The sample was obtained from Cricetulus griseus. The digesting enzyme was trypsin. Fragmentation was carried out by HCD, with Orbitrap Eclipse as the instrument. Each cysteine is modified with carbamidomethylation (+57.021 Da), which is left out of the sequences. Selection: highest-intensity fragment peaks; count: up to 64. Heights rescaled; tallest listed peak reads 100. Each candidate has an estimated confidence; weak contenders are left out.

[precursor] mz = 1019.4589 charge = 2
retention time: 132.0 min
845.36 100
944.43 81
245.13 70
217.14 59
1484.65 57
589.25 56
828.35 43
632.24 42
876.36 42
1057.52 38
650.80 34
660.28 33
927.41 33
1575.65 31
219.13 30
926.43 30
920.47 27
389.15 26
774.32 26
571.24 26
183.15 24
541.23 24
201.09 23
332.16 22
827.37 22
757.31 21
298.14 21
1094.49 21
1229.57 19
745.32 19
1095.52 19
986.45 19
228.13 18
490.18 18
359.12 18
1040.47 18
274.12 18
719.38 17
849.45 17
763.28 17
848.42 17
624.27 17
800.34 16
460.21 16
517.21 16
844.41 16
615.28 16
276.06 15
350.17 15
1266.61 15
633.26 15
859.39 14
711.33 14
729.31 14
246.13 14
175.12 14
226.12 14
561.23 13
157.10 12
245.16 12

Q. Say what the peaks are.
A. 219.13 y2 +LS, 350.17 y3 +M, 1094.49 y10, 201.09 b2 +AE, 490.18 b5 +SSD, 589.25 b6 +V, 660.28 b7 +A, 774.32 b8 +N, 845.36 b9 +A, 944.43 b10 +V, 1057.52 b11 +L, 1229.57 b13 +DG, 1575.65 b16 +ADC, 332.16 y3-H2O, 571.24 b6-H2O, 757.31 b8-NH3, 828.35 b9-NH3, 926.43 b10-H2O, 927.41 b10-NH3, 1040.47 b11-NH3, 217.14 int. IM-CO, 245.13 int. IM, 274.12 int. CI, 276.06 int. DC, 359.12 int. DGAD

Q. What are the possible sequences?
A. AESSDVANAVLDGADCIMLS (secure, 99%)

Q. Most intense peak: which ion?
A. m/z 845.36 is b9: the first 9 residues (AESSDVANA), charge 1+.

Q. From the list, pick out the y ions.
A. y2, y3 and y10.

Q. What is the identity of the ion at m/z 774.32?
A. It is b8 at m/z 774.32: the first 8 residues (AESSDVAN), charge 1+.